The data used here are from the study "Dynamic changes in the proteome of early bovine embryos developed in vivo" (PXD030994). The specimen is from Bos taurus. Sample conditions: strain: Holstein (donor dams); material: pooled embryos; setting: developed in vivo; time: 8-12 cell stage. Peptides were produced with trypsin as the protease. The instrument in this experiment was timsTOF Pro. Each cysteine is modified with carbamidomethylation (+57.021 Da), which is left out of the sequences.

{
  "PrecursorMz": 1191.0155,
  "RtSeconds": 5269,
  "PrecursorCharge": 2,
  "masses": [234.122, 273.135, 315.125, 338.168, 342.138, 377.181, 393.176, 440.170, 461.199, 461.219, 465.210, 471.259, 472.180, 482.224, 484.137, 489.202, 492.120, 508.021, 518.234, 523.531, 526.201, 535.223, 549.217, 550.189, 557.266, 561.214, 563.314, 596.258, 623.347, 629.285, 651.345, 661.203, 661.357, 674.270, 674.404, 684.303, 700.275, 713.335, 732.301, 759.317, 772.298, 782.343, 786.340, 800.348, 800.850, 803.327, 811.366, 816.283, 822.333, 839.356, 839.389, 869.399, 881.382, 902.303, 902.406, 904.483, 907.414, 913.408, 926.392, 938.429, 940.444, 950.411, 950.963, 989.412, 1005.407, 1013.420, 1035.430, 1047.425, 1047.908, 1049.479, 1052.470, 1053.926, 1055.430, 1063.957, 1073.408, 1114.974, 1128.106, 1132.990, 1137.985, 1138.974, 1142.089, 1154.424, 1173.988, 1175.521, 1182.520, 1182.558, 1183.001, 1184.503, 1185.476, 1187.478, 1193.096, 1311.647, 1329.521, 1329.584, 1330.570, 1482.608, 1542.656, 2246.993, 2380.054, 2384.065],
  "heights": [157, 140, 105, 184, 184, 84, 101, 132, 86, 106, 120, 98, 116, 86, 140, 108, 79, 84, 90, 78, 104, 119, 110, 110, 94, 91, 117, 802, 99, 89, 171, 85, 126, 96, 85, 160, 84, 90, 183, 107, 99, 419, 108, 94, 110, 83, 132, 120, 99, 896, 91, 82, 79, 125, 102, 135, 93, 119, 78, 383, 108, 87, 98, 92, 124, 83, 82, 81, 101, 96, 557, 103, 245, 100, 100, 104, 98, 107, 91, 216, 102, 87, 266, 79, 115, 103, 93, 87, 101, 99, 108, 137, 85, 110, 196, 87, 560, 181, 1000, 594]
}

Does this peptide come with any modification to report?
Yes, it bears oxidation on M8.

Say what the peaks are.
338.17 (y3+) | 393.18 (int. GSTF) | 482.22 (y5+) | 596.26 (y6+) | 623.35 (a5+) | 651.35 (b5+) | 782.34 (y7+) | 811.37 (b6+) | 822.33 (y8-NH3+) | 839.36 (y8+) | 926.39 (b7+) | 938.43 (y9+) | 1035.43 (y10-NH3+) | 1052.47 (y10+) | 1055.43 (b8-H2O+) | 1182.52 (p-NH3++) | 1187.48 (b9+) | 1329.58 (b11+) | 1542.66 (b13+)

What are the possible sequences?
IYINFCDM(+15.99)NAANVGWNGSTFA [very strong]